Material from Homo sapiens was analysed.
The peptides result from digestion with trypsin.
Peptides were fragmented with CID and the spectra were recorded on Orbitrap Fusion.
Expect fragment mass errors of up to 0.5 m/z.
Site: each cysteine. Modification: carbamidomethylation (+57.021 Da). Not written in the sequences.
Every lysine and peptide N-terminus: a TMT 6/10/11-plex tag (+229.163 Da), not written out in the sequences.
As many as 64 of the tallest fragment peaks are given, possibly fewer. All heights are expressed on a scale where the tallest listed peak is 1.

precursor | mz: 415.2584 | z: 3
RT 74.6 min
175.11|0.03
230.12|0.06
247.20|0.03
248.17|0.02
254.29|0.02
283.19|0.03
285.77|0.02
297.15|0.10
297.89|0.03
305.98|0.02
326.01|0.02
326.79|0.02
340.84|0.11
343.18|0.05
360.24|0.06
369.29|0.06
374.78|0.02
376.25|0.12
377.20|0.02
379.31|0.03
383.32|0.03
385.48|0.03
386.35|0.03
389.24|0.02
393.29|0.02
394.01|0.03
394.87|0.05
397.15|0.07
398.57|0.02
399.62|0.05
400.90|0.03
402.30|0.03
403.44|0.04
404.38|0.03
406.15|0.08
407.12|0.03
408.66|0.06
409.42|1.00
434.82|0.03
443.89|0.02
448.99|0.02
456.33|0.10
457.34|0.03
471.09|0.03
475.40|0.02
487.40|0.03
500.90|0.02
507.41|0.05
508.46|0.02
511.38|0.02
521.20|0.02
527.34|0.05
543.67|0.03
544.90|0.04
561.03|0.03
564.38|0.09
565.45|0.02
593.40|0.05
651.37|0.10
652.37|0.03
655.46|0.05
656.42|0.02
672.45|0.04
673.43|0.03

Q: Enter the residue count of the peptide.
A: Its length is 7 residues.

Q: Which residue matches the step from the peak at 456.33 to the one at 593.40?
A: The gap is 137.07, which matches histidine (H), residue mass 137.06.

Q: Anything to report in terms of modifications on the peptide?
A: No reportable modification.

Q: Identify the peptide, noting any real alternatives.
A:
  LLHSGMK (very strong)

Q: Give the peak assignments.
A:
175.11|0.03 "unassigned"
230.12|0.06 "unassigned"
247.20|0.03 "unassigned"
248.17|0.02 "unassigned"
254.29|0.02 "unassigned"
283.19|0.03 "unassigned"
285.77|0.02 "unassigned"
297.15|0.10 "b3++"
297.89|0.03 "unassigned"
305.98|0.02 "unassigned"
326.01|0.02 "unassigned"
326.79|0.02 "unassigned"
340.84|0.11 "b4++"
343.18|0.05 "b1"
360.24|0.06 "unassigned"
369.29|0.06 "unassigned"
374.78|0.02 "unassigned"
376.25|0.12 "y1"
377.20|0.02 "y1 iso1"
379.31|0.03 "unassigned"
383.32|0.03 "unassigned"
385.48|0.03 "unassigned"
386.35|0.03 "unassigned"
389.24|0.02 "unassigned"
393.29|0.02 "unassigned"
394.01|0.03 "unassigned"
394.87|0.05 "unassigned"
397.15|0.07 "unassigned"
398.57|0.02 "unassigned"
399.62|0.05 "unassigned"
400.90|0.03 "unassigned"
402.30|0.03 "unassigned"
403.44|0.04 "unassigned"
404.38|0.03 "unassigned"
406.15|0.08 "unassigned"
407.12|0.03 "unassigned"
408.66|0.06 "unassigned"
409.42|1.00 "prec-H2O+++"
434.82|0.03 "unassigned"
443.89|0.02 "unassigned"
448.99|0.02 "unassigned"
456.33|0.10 "b2"
457.34|0.03 "b2 iso1"
471.09|0.03 "unassigned"
475.40|0.02 "unassigned"
487.40|0.03 "unassigned"
500.90|0.02 "unassigned"
507.41|0.05 "y2"
508.46|0.02 "y2 iso1"
511.38|0.02 "unassigned"
521.20|0.02 "unassigned"
527.34|0.05 "unassigned"
543.67|0.03 "unassigned"
544.90|0.04 "unassigned"
561.03|0.03 "unassigned"
564.38|0.09 "y3"
565.45|0.02 "unassigned"
593.40|0.05 "b3"
651.37|0.10 "y4"
652.37|0.03 "y4 iso1"
655.46|0.05 "unassigned"
656.42|0.02 "unassigned"
672.45|0.04 "unassigned"
673.43|0.03 "unassigned"

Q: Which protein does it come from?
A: Bromodomain-containing protein 7 (BRD7, Q9NPI1), residues 224 to 230.